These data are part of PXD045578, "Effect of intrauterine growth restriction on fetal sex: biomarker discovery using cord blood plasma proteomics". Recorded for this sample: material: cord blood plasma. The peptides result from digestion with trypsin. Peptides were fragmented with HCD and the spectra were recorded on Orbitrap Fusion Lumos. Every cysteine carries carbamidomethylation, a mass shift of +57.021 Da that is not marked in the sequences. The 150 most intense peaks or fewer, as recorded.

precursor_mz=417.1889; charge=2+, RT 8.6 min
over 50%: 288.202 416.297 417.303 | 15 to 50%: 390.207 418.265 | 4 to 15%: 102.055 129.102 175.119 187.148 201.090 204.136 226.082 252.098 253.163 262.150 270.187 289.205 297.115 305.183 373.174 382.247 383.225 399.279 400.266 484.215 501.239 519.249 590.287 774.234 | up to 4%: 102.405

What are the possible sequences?
ENAEQSR
Confidence: 0.99

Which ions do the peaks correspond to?
102.06 (a1), 175.12 (y1), 226.08 (b2-H2O), 262.15 (y2), 297.12 (b3-H2O), 390.21 (y3), 501.24 (y4-H2O), 519.25 (y4), 590.29 (y5)